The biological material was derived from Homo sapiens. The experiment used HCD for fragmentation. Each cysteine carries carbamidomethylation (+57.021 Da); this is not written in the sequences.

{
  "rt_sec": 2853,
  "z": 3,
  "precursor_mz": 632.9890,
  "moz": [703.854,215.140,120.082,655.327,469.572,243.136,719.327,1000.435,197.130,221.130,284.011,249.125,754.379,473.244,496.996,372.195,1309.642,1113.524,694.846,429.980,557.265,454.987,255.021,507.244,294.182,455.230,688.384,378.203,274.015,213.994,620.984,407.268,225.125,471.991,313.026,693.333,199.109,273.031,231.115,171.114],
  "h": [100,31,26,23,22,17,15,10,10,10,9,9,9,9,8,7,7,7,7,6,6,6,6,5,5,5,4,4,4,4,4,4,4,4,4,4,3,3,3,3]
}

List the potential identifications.
ELFTPPVIGSHPDESGSK
How sure: near certain

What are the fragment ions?
| m/z | ion |
|---|---|
| 120.082 | imm(F) |
| 171.114 | internal IG |
| 197.130 | internal PV |
| 199.109 | internal TP |
| 215.140 | a2 |
| 221.130 | internal FT-CO |
| 225.125 | b2-H2O |
| 231.115 | internal FT-H2O |
| 243.136 | b2 |
| 249.125 | internal FT |
| 294.182 | internal PPV |
| 372.195 | b3-H2O |
| 378.203 | y4 |
| 407.268 | internal PPVI |
| 473.244 | b4-H2O |
| 507.244 | y5 |
| 557.265 | y11^2 |
| 655.327 | y13^2 |
| 694.846 | y14-H2O^2 |
| 703.854 | y14^2 |
| 719.327 | y7 |
| 754.379 | y15^2 |
| 1000.435 | y10 |
| 1113.524 | y11 |
| 1309.642 | y13 |

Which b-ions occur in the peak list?
b2.

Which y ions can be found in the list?
y4, y5, y7, y10, y11, y13, y14 and y15.

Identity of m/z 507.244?
That's y5 at m/z 507.244, in other words the last 5 residues (ESGSK), charge 1+.